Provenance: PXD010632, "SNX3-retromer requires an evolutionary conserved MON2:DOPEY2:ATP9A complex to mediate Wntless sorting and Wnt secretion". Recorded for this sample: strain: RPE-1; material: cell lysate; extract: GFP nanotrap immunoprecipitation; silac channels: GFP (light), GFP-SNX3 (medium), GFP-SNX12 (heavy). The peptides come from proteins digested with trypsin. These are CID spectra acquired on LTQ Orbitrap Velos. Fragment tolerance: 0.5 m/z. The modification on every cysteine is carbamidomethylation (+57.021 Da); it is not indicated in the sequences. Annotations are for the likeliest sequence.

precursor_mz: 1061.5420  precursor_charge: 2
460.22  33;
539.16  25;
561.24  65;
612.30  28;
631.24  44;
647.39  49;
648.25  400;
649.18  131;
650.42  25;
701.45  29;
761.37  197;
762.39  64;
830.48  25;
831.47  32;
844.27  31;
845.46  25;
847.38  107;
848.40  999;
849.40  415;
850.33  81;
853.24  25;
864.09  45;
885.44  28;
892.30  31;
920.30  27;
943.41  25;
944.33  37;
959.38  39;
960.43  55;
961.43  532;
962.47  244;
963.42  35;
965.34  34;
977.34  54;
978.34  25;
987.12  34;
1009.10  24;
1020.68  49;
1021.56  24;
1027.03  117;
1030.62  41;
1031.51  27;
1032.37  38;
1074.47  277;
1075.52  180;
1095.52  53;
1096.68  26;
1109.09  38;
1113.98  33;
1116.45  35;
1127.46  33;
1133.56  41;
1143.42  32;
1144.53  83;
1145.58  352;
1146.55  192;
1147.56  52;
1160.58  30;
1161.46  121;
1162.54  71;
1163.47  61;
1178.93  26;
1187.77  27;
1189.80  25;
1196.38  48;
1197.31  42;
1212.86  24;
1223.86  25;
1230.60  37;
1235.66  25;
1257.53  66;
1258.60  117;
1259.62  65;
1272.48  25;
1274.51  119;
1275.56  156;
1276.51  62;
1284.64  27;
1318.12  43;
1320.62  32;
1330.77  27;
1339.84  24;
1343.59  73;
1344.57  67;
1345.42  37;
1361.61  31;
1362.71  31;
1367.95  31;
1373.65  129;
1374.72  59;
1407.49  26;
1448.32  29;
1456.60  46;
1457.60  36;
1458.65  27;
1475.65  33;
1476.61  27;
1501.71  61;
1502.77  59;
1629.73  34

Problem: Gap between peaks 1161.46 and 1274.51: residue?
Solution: Gap of 113.05 observed, consistent with residue mass 113.08 for leucine or isoleucine (L/I).

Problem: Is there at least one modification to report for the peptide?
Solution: Yes. Reportable: a heavy SILAC label on R18.

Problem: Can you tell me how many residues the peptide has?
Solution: 18 residues in total.

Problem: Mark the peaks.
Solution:
- 460.22: y3+ +FQR[Label:13C(6)15N(4)]
- 561.24: y4+ +T
- 648.25: y5+ +S
- 761.37: y6+ +I
- 848.40: y7+ +S
- 961.43: y8+ +L
- 1074.47: y9+ +L
- 1145.58: y10+ +A
- 1258.60: y11+ +L
- 1373.65: y12+ +D
- 1501.71: y13+ +Q
- 1629.73: y14+ +Q
- 977.34: b8+
- 1161.46: b10+ +AL
- 1274.51: b11+ +L
- 1361.61: b12+ +S
- 631.24: y5-NH3+
- 943.41: y8-H2O+
- 1127.46: y10-H2O+
- 959.38: b8-H2O+
- 1143.42: b10-H2O+
- 1144.53: b10-NH3+
- 1257.53: b11-NH3+
- 1343.59: b12-H2O+
- 1456.60: b13-H2O+
- 649.18: y5+ M+1
- 762.39: y6+ M+1
- 849.40: y7+ M+1
- 962.47: y8+ M+1
- 978.34: b8+ M+1
- 1075.52: y9+ M+1
- 1146.55: y10+ M+1
- 1162.54: b10+ M+1
- 1259.62: y11+ M+1
- 1362.71: b12+ M+1
- 1374.72: y12+ M+1
- 1502.77: y13+ M+1

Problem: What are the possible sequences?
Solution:
1. YAEEQQDLALLSISTFQR[Label:13C(6)15N(4)] (0.99)

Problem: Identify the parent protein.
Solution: AP-3 complex subunit beta-1 (AP3B1, O00203), residues 105 to 122 (not unique: other genes encoding it, 1).

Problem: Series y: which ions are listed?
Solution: y3, y4, y5, y6, y7, y8, y9, y10, y11, y12, y13 and y14.

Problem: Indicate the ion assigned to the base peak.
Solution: At m/z 848.40 the ion is y7+, which denotes the last 7 residues (SISTFQR), charge 1+.

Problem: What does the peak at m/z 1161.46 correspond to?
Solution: Ion: b10+. m/z: 1161.46. Corresponds to the first 10 residues (YAEEQQDLAL), charge 1+.